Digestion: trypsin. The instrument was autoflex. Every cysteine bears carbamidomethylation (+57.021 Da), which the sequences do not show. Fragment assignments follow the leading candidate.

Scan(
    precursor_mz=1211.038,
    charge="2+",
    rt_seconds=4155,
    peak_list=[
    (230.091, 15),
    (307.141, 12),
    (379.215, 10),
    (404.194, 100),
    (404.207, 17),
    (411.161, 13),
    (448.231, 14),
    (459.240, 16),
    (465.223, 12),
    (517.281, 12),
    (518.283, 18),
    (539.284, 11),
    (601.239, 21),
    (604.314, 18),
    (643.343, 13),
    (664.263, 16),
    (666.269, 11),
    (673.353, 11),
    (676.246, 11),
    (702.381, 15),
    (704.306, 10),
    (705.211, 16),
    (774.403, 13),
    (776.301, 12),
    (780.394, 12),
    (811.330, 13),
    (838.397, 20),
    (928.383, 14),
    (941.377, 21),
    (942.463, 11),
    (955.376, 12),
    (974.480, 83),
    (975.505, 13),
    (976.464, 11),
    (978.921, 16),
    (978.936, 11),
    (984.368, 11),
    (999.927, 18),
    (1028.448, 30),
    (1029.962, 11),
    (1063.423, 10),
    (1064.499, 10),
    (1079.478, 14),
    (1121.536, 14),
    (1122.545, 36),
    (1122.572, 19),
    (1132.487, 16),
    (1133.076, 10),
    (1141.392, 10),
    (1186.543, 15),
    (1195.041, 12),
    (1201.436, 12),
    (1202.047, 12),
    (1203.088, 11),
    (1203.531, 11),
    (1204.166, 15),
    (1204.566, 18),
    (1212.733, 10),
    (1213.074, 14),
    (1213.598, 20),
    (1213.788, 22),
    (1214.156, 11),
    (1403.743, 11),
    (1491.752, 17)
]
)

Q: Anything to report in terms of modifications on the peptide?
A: No reportable modification.

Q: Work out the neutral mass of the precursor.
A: Applying (m/z − 1.00728) × 2 yields 2420.061 Da.

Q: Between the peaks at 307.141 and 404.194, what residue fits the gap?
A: The peaks are 97.053 apart, matching proline (P) with residue mass 97.053.

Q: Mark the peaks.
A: [(307.141, "y2"), (404.194, "y3"), (517.281, "y4"), (604.314, "y5"), (974.480, "y8"), (1121.536, "y9"), (978.921, "y16²⁺"), (1028.448, "y17²⁺"), (811.330, "b7"), (1201.436, "b10"), (1202.047, "precursor-H2O²⁺")]

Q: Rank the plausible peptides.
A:
#1 TYTVGCEECTVFPCLSIPCK	0.99